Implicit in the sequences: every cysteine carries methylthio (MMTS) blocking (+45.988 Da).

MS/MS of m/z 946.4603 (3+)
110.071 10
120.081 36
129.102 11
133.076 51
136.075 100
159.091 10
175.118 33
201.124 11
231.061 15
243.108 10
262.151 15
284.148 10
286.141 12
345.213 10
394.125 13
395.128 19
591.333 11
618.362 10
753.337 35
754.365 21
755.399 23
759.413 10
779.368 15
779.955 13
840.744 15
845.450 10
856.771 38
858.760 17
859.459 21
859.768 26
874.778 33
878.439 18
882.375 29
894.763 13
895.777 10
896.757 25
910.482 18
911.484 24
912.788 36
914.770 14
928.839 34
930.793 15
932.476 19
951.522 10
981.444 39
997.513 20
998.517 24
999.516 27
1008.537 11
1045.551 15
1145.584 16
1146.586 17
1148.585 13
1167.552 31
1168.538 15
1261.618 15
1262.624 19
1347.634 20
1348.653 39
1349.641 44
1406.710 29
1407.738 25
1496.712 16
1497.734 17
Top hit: EGVITVEEGTGLENELSVVEGMQFDR (prob. 0.60) or anything else (prob. 0.40)
Fragment assignments: F immonium at 120.08; y1 at 175.12; b3 at 286.14; y6 at 753.34; y7 at 882.38; y8 at 981.44; y10 at 1167.55; y11-H2O at 1262.62

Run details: Peptides were generated by digestion with trypsin. The instrument was Orbitrap Exploris 480, and the fragmentation method was HCD.